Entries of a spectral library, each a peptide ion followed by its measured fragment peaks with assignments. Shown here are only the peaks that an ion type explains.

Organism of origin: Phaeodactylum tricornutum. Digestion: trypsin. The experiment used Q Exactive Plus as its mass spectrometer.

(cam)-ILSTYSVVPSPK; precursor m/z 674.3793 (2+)
129.1021 = 1084 [y1-H2O],
130.0861 = 204 [y1-NH3],
136.0755 = 1913 [immonium Y],
143.1177 = 9999 [a1],
147.1124 = 500 [y1],
173.1280 = 172 [int(LS-CO)],
185.0913 = 214 [int(PS)],
197.1283 = 219 [int(VP)],
201.1231 = 213 [int(LS)],
226.1543 = 300 [y2-H2O],
244.1650 = 1714 [y2],
256.2013 = 5351 [a2],
284.1958 = 1058 [b2],
331.1970 = 287 [y3],
353.2176 = 260 [b3-H2O],
371.2285 = 296 [b3],
410.2393 = 1091 [y4-H2O],
428.2494 = 3332 [y4],
454.2661 = 278 [b4-H2O],
527.3182 = 726 [y5],
626.3898 = 159 [y6],
713.4186 = 501 [y7],
876.4888 = 459 [y8],
977.5302 = 348 [y9],
1064.5581 = 2010 [y10],
1177.6445 = 461 [y11]
Estimated confidence: high, 90%